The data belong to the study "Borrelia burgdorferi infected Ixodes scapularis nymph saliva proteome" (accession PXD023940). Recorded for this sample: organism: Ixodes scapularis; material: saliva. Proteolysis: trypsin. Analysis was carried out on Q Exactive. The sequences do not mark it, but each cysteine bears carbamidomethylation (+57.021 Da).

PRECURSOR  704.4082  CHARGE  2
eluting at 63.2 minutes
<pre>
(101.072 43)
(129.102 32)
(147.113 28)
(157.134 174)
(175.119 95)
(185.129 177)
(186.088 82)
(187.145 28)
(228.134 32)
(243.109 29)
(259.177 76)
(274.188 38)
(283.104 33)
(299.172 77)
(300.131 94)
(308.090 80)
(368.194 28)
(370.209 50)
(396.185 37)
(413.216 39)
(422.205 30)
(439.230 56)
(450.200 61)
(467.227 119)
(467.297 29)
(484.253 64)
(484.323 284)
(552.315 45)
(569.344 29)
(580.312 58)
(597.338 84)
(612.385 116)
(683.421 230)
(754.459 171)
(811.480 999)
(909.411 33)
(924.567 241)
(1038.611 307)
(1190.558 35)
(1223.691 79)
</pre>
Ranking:
- ALGQNLGAAQPIVR - 99%
Theoretical neutral mass: 1406.7994 Da | Error: +1.7 ppm | Observed mass: 1406.802 Da | Stretches of unproven order: A1-L2, G3-Q4, P11-I12
Identified fragments: {"811.480": "y8", "1038.611": "y10", "484.323": "y4", "924.567": "y9", "683.421": "y6", "185.129": "b2", "157.134": "a2", "754.459": "y7", "467.227": "b5-NH3", "612.385": "y5", "175.119": "y1", "300.131": "internal-GQN", "597.338": "b6", "186.088": "internal-GQ", "1223.691": "y12", "299.172": "internal-LGQ", "484.253": "b5", "580.312": "b6-NH3", "370.209": "b4", "101.072": "Imm-Q", "413.216": "internal-LGQN", "274.188": "y2", "228.134": "internal-NL", "243.109": "internal-QN", "467.297": "y4-NH3", "569.344": "a6", "368.194": "internal-AAQP"}